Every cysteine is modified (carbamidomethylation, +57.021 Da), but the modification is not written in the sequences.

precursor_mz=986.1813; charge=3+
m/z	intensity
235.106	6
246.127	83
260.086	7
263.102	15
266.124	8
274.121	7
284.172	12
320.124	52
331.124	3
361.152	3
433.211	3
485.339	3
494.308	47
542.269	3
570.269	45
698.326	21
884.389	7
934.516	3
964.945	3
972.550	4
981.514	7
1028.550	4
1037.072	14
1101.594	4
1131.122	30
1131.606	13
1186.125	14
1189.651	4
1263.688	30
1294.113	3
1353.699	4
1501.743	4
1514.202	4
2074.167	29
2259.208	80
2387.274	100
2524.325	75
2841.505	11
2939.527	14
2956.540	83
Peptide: DFGIHQGEPIGAMVTLRREEAIEFLK, 90%
Molecular formula: C132H210N36O39S
Theoretical neutral mass: 2955.5277 Da
Mass error: -1.9 ppm
Share of listed intensity explained: 62%
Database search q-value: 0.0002
Protein match: Large ribosomal subunit protein uL5 (rpl5p, A0A060HM94)
Neutral mass: 2955.522 Da
Residues whose order the peaks leave open: P9-K26
Annotation: {"y21": 2387.274, "precursor": 2956.540, "y20": 2259.208, "y22": 2524.325, "b3": 320.124, "b5": 570.269, "b6": 698.326, "b2": 263.102, "y18^2+": 1037.072, "y25": 2841.505, "int HQ": 266.124, "b18-17^2+": 981.514, "b8": 884.389, "a2": 235.106, "y19^2+": 1101.594, "y18-17^2+": 1028.550, "a5": 542.269, "b4": 433.211}

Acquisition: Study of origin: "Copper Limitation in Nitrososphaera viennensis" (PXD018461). Sample source (organism): Nitrososphaera viennensis EN76. The sample: strain: EN76; material: cells; treatment: copper limitation (TETA chelator); time: 13 days; extract: TRIzol protein extract. Digestion was done with trypsin. Instrument for these spectra: Q Exactive Plus. The software merged each recognised isotope cluster into one peak at charge 1.